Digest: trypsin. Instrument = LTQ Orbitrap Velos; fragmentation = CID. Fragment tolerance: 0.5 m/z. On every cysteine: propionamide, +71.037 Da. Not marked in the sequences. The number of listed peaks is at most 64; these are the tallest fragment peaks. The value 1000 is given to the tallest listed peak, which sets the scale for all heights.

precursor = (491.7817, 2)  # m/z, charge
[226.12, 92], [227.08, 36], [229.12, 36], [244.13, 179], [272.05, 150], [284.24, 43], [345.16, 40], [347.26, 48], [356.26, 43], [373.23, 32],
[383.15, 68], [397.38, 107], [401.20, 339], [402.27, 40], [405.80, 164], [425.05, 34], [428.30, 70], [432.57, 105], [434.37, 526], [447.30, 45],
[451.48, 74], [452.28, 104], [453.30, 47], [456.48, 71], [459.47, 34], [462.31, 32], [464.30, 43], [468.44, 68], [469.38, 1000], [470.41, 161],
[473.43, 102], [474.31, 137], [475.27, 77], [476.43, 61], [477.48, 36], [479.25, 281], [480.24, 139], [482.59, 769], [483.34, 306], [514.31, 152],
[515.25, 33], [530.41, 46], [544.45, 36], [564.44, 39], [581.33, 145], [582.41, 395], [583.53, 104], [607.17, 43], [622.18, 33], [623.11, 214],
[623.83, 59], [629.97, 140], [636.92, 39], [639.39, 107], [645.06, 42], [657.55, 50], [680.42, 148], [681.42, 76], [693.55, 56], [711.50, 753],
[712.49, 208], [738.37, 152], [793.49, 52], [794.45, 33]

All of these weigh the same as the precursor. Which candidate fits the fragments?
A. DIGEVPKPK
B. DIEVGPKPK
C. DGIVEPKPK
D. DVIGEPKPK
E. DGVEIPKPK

Which one? E, DGVEIPKPK.

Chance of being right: 0.99
Peaks accounted for: 226.12: y2-18, 244.13: a3 or y2, 272.05: b3, 356.26: y6^2+, 373.23: a4, 383.15: b4-18, 401.20: b4, 402.27: b4 M+1, 405.80: y7^2+, 434.37: y8^2+, 452.28: y4-17, 469.38: y4, 470.41: y4 M+1, 482.59: prec-18^2+, 514.31: b5, 515.25: b5 M+1, 564.44: y5-18, 582.41: y5, 583.53: y5 M+1, 693.55: y6-18, 711.50: y6, 712.49: y6 M+1, 793.49: y7-17, 794.45: y7-17 M+1